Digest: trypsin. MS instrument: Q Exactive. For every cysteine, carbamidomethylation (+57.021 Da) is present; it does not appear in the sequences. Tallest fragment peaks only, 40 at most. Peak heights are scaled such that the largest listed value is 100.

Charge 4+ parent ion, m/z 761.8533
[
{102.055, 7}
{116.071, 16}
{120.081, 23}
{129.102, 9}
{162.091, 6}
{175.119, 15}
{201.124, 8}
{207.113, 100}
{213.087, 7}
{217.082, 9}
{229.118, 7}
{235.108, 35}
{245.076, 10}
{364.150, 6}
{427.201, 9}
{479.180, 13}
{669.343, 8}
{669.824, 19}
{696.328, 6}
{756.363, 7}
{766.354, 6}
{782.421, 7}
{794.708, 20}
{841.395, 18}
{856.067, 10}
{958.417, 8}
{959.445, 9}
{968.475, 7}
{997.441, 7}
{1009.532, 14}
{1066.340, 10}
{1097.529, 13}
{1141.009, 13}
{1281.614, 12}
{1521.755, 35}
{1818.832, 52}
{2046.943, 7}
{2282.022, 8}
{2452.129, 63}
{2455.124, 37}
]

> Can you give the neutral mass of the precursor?
Subtract 1.00728 from the m/z and multiply the result by 4: 3043.384 Da.

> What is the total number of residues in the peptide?
27 amino acid residues.

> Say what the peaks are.
y1: 175.119
y3: 427.201
y5: 669.343
y6: 782.421
y8: 968.475
y9: 1097.529
y11: 1281.614
y12++: 669.824
y15++: 841.395
y16: 1818.832
y17++: 959.445
y18: 2046.943
y20++: 1141.009
y21+++: 794.708
y23+++: 856.067
b2: 235.108
b3: 364.150
b4: 479.180
a2: 207.113
internal DL-CO: 201.124
internal SE: 217.082
internal DL: 229.118
internal ED: 245.076
imm(E): 102.055
imm(F): 120.081

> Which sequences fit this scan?
SFEDLATSFEVHDEVGPSEADINKHDR
Assignment confidence: near certain, 99%

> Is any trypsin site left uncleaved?
The number of missed sites is 1: after K24.

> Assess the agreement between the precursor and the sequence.
theoretical_mz=761.8522; error=+1.5 ppm.

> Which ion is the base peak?
The signal at m/z 207.113 is annotated a2: the first 2 residues (SF), charge 1+, minus CO.